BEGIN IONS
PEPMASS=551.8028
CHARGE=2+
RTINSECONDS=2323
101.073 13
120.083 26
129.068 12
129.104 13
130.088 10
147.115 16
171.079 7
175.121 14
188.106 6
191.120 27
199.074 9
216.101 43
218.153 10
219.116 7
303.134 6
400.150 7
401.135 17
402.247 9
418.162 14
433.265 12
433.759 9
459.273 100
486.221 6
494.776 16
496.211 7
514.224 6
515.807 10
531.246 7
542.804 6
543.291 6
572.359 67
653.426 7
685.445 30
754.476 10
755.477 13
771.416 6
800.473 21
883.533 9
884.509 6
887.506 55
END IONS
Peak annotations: y1 +R 175.12, y4 +GAV 402.25, y5 +G 459.27, y6 +I 572.36, y7 +L 685.45, y8 +D 800.47, y9 +S 887.51, b2 +TN 216.10, b3 +S 303.13, b4 +D 418.16, b5 +L 531.25, b2-NH3 199.07, b4-H2O 400.15, b4-NH3 401.14, b5-NH3 514.22, a2 188.11, precursor-NH3++ 543.29, int GA-CO 101.07, int GA 129.07
Sequence: TNSDLIGGAVR
Confidence: 99%
Modifications: none
Chemical formula: C45H79N15O17
Precursor error: +12.0 ppm
Intensity explained: 66%
Bonds covered: 7 of 10
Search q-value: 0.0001
Stretches of unproven order: T1-N2, G8-V10

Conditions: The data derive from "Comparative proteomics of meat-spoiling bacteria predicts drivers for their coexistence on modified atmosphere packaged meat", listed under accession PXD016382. Conditions of this sample: material: bacterial cells; medium: meat simulation medium; time: exponential growth phase. For digestion, trypsin was used. MS instrument: Q Exactive HF-X | fragmentation: HCD.